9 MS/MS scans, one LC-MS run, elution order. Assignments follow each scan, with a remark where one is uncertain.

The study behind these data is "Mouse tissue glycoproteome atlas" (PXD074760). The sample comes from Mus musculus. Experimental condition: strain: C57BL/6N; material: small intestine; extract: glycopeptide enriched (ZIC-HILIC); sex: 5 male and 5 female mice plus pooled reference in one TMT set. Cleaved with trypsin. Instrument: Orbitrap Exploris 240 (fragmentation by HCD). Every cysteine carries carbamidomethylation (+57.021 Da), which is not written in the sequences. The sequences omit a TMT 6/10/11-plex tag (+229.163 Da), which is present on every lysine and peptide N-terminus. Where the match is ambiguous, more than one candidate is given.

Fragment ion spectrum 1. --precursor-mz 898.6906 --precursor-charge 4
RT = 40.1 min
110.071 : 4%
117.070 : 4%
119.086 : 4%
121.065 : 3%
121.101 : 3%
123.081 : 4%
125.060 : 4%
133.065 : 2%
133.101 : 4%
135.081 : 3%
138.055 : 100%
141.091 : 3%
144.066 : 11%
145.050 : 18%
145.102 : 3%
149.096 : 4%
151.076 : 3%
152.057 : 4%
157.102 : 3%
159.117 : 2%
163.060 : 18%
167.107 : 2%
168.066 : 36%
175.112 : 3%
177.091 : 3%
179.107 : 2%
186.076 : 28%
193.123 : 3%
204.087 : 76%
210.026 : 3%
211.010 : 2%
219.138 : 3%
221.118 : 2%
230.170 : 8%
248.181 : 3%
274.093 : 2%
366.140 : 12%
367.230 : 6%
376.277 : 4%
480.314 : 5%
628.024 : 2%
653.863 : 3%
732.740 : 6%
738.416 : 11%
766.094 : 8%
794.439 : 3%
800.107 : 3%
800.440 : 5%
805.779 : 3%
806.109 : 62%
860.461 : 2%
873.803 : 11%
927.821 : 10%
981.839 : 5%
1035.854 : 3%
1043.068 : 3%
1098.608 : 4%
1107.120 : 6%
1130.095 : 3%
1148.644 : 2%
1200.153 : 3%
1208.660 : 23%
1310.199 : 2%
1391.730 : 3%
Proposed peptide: HLLENATASVSEAERK, glycosylated (about 1379 Da of glycan, composition uncertain) (confidence 0.90)
Marked peaks: y1 at 376.28 | y10^2 at 653.86 | b1 at 367.23 | b2 at 480.31 | b9-H2O at 1148.64 | HexNAc fragment oxonium at 138.06 | HexNAc fragment oxonium at 144.07 | HexNAc-2H2O oxonium at 168.07 | HexNAc-H2O oxonium at 186.08 | HexNAc oxonium at 204.09 | HexHexNAc oxonium at 366.14 | Y0^3 at 738.42 | Y1^3 at 806.11 | Y2^3 at 873.80 | Y3^3 at 927.82 | Y4^3 at 981.84 | Y5^3 at 1035.85 | Y0^2 at 1107.12 | Y1^2 at 1208.66 | Y2^2 at 1310.20 | immonium H at 110.07 | intact tag at 230.17

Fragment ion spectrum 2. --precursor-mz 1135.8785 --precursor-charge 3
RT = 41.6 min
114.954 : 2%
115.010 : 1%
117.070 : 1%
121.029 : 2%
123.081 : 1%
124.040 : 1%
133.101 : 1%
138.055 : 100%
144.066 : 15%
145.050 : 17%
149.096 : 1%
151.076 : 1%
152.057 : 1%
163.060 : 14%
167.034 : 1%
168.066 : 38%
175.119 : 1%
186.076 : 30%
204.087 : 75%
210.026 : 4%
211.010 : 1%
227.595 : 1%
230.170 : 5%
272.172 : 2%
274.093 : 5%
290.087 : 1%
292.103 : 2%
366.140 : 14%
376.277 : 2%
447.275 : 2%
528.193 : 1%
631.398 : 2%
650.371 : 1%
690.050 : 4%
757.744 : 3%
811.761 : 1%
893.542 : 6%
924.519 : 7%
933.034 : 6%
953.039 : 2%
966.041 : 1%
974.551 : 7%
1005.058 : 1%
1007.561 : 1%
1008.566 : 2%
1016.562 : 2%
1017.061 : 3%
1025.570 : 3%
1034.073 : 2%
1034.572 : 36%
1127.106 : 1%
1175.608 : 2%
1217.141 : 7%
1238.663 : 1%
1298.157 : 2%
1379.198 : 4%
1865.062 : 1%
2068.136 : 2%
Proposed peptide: GLNLTEDTYKPR with an N-glycan of about 1541 Da, composition not settled (confidence 0.90)
Marked peaks: y1 at 175.12 | y2 at 272.17 | y5 at 893.54 | y5^2 at 447.28 | y6 at 1008.57 | y8 at 1238.66 | HexNAc fragment oxonium at 138.06 | HexNAc fragment oxonium at 144.07 | HexNAc-2H2O oxonium at 168.07 | HexNAc-H2O oxonium at 186.08 | HexNAc oxonium at 204.09 | HexHexNAc oxonium at 366.14 | Hex2HexNAc oxonium at 528.19 | Y1^3 at 690.05 | Y2^3 at 757.74 | Y3^3 at 811.76 | Y0^2 at 933.03 | Y1^2 at 1034.57 | Y3^2 at 1217.14 | Y4^2 at 1298.16 | Y5^2 at 1379.20 | Y0 at 1865.06 | Y1 at 2068.14 | intact tag at 230.17

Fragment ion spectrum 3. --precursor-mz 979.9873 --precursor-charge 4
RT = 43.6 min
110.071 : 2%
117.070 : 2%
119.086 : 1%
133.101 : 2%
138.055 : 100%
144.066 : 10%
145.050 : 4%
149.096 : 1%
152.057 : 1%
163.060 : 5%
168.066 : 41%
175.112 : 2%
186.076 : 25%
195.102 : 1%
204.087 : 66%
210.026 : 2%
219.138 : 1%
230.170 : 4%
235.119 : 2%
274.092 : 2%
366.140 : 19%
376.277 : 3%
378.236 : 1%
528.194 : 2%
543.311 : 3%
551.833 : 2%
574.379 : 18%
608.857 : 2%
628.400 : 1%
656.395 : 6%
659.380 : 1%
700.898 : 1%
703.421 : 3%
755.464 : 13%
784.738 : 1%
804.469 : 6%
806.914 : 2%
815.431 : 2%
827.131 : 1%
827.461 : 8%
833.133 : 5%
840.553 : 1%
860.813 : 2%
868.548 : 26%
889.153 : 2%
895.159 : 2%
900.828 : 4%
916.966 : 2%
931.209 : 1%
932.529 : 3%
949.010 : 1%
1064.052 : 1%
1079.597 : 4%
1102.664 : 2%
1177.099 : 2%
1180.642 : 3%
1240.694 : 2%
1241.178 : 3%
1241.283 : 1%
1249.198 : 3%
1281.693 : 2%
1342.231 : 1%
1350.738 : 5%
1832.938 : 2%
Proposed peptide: ANQIVIPHNTTFQTEPTK carrying about 1420 Da of N-glycan of unsettled composition (confidence 0.90)
Marked peaks: y1 at 376.28 | y3 at 574.38 | y4 at 703.42 | y5 at 804.47 | y6 at 932.53 | y7 at 1079.60 | y8 at 1180.64 | y9 at 1281.69 | y12^2 at 815.43 | b3 at 543.31 | b4 at 656.40 | b5 at 755.46 | b6 at 868.55 | b8 at 1102.66 | b8^2 at 551.83 | b9^2 at 608.86 | b10^2 at 659.38 | y12-NH3^2 at 806.91 | b11-H2O^2 at 700.90 | a4 at 628.40 | a6 at 840.55 | HexNAc fragment oxonium at 138.06 | HexNAc fragment oxonium at 144.07 | HexNAc-2H2O oxonium at 168.07 | HexNAc-H2O oxonium at 186.08 | HexNAc oxonium at 204.09 | HexHexNAc oxonium at 366.14 | Hex2HexNAc oxonium at 528.19 | Y0^3 at 833.13 | Y1^3 at 900.83 | Y0^2 at 1249.20 | Y1^2 at 1350.74 | internal-PH at 235.12 | immonium H at 110.07 | intact tag at 230.17

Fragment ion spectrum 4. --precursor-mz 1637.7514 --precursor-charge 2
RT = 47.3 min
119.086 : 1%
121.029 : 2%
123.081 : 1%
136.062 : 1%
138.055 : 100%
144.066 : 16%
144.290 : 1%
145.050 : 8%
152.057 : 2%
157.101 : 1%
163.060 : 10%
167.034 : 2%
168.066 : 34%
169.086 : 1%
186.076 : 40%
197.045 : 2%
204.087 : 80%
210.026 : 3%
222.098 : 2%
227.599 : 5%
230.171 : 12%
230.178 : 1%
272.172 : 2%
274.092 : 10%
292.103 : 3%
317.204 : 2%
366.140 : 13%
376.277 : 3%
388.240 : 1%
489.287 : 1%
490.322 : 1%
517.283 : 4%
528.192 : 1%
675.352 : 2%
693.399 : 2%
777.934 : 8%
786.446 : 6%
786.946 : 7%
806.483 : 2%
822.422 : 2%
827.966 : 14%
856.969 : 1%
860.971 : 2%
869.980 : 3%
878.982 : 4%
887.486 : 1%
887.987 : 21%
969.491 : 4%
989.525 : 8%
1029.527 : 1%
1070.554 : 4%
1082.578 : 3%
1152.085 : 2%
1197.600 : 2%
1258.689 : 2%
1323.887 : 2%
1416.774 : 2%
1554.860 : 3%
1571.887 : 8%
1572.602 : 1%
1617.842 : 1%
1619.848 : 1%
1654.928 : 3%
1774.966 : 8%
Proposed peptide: SAEGTFFINK carrying about 1703 Da of N-glycan of unsettled composition (confidence 0.90)
Marked peaks: y1 at 376.28 | y2 at 490.32 | b1 at 317.20 | b2 at 388.24 | b3 at 517.28 | b5 at 675.35 | b6 at 822.42 | b7 at 969.49 | b8 at 1082.58 | a3 at 489.29 | HexNAc fragment oxonium at 138.06 | HexNAc fragment oxonium at 144.07 | HexNAc-2H2O oxonium at 168.07 | HexNAc-H2O oxonium at 186.08 | HexNAc oxonium at 204.09 | HexHexNAc oxonium at 366.14 | Hex2HexNAc oxonium at 528.19 | Y0^2 at 786.45 | Y1^2 at 887.99 | Y2^2 at 989.53 | Y3^2 at 1070.55 | Y0 at 1571.89 | Y1 at 1774.97 | intact tag at 230.17 | Y0^2 isotope at 786.95

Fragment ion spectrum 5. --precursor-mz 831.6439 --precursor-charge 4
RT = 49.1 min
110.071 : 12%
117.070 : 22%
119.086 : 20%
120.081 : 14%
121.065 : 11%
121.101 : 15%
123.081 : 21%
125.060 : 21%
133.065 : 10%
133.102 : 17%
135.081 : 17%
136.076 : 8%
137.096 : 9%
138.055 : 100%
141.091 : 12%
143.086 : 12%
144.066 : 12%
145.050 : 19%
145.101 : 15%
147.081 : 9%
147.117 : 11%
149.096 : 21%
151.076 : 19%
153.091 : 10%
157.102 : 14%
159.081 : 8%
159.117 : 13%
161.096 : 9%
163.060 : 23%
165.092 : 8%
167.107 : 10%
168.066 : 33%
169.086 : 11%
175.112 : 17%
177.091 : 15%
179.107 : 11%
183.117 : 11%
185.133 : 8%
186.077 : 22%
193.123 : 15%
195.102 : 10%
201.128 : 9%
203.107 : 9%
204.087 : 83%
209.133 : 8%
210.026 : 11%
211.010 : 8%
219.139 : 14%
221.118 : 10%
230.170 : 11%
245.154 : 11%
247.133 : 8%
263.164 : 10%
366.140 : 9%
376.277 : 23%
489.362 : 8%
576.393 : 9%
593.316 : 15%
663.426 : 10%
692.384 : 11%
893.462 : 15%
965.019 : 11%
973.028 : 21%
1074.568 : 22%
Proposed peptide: TFDVSNFQNSSIK carrying about 1379 Da of N-glycan of unsettled composition (confidence 0.90)
Marked peaks: y1 at 376.28 | y2 at 489.36 | y3 at 576.39 | y4 at 663.43 | b3 at 593.32 | b4 at 692.38 | b6 at 893.46 | HexNAc fragment oxonium at 138.06 | HexNAc fragment oxonium at 144.07 | HexNAc-2H2O oxonium at 168.07 | HexNAc-H2O oxonium at 186.08 | HexNAc oxonium at 204.09 | HexHexNAc oxonium at 366.14 | Y0^2 at 973.03 | Y1^2 at 1074.57 | immonium F at 120.08 | intact tag at 230.17

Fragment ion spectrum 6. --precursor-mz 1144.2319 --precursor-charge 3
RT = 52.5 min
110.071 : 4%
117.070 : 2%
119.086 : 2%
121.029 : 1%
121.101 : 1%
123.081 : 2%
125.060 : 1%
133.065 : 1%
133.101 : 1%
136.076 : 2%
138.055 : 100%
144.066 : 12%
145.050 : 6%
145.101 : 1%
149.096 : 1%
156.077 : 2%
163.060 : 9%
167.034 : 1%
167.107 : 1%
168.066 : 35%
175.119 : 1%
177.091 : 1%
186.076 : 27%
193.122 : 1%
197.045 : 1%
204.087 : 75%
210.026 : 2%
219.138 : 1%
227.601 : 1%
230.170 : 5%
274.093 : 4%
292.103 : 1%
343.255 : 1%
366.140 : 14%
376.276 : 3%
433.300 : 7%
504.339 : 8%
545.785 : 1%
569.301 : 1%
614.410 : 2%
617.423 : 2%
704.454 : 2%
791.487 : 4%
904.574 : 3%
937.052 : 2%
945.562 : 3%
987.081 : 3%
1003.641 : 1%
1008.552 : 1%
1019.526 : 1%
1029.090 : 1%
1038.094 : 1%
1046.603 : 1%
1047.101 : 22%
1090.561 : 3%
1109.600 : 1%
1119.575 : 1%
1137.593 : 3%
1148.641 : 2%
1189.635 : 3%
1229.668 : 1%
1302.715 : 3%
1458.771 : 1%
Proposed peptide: QSNGSIAVISSLAGK with an N-glycan of about 1541 Da, composition not settled (confidence 0.90)
Marked peaks: y1 at 376.28 | y2 at 433.30 | y3 at 504.34 | y4 at 617.42 | y5 at 704.45 | y6 at 791.49 | y7 at 904.57 | y8 at 1003.64 | HexNAc fragment oxonium at 138.06 | HexNAc fragment oxonium at 144.07 | HexNAc-2H2O oxonium at 168.07 | HexNAc-H2O oxonium at 186.08 | HexNAc oxonium at 204.09 | HexHexNAc oxonium at 366.14 | Y0^2 at 945.56 | Y1^2 at 1047.10 | Y2^2 at 1148.64 | Y3^2 at 1229.67 | intact tag at 230.17

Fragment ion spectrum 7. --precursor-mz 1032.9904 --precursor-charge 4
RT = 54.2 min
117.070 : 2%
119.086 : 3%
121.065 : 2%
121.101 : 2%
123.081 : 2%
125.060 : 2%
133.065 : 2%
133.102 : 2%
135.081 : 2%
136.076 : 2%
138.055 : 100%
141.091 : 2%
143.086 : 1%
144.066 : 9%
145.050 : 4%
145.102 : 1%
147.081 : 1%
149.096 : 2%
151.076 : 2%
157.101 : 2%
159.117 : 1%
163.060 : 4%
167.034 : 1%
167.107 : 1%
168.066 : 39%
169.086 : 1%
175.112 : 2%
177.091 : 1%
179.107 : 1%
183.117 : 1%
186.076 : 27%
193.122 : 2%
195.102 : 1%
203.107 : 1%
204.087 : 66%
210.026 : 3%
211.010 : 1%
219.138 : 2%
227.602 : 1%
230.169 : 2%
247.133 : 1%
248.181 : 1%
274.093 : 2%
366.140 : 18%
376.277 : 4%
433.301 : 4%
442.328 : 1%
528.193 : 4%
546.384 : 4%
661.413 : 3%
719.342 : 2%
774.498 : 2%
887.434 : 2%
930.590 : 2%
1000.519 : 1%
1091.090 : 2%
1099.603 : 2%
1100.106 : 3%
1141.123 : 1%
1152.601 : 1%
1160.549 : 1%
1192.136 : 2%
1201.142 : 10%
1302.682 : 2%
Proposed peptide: VISNNCTSYGVLDIGK with an N-glycan of about 1931 Da, composition not settled (confidence 0.90)
Marked peaks: y1 at 376.28 | y2 at 433.30 | y3 at 546.38 | y4 at 661.41 | y5 at 774.50 | y7 at 930.59 | b2 at 442.33 | b7-H2O at 1000.52 | HexNAc fragment oxonium at 138.06 | HexNAc fragment oxonium at 144.07 | HexNAc-2H2O oxonium at 168.07 | HexNAc-H2O oxonium at 186.08 | HexNAc oxonium at 204.09 | HexHexNAc oxonium at 366.14 | Hex2HexNAc oxonium at 528.19 | Y0^2 at 1099.60 | Y1^2 at 1201.14 | Y2^2 at 1302.68 | immonium Y at 136.08 | Y0^2 isotope at 1100.11

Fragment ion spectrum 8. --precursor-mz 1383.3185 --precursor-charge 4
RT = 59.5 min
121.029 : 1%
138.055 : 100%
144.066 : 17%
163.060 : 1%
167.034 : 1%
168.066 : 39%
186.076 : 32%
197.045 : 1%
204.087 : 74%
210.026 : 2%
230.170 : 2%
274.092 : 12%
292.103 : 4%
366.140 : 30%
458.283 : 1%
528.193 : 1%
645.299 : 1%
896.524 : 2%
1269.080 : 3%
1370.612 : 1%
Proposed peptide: unknown

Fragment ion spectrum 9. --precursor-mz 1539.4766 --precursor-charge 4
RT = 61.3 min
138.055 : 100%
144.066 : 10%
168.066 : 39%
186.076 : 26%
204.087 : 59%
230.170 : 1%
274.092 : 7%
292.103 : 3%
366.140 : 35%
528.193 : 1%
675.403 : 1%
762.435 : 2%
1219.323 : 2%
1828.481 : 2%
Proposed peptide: no confident match